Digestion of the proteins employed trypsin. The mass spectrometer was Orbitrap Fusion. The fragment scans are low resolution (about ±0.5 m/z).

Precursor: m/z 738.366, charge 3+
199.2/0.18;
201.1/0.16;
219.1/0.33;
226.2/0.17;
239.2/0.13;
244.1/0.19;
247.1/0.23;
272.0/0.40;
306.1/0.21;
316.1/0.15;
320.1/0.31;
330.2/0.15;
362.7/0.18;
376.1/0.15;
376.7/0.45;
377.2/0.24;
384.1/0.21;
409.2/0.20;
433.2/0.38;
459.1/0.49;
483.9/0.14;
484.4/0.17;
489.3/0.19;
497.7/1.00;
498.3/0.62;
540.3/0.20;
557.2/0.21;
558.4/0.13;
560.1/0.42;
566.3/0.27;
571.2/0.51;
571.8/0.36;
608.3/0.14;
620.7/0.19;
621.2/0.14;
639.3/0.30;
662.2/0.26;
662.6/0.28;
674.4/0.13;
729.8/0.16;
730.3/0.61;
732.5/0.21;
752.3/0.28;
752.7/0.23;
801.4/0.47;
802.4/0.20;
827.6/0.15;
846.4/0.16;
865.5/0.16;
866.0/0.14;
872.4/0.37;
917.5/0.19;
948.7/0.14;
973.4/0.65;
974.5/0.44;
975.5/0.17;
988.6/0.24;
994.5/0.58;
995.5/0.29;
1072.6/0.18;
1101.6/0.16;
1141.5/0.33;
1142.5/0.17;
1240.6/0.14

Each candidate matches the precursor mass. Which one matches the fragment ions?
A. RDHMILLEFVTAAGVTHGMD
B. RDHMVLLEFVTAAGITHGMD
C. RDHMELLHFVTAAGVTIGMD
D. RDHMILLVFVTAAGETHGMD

Best fit: B
For the b and y ions, the match counts are 9 for A, 25 for B, 4 for C and 9 for D.

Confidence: almost certain, 99%
Peak labels: 459.1 [y4] | 560.1 [y5] | 730.3 [y7] | 801.4 [y8] | 872.4 [y9] | 973.4 [y10] | 1072.6 [y11] | 272.0 [b2] | 409.2 [b3] | 540.3 [b4] | 639.3 [b5] | 320.1 [b5^2+] | 752.3 [b6] | 376.7 [b6^2+] | 865.5 [b7] | 433.2 [b7^2+] | 994.5 [b8] | 497.7 [b8^2+] | 1141.5 [b9] | 571.2 [b9^2+] | 1240.6 [b10] | 620.7 [b10^2+] | 827.6 [b15^2+] | 247.1 [y2-18] | 244.1 [a2] | 732.5 [p-18^3+] | 802.4 [y8 isotope] | 974.5 [y10 isotope] | 995.5 [b8 isotope] | 1142.5 [b9 isotope]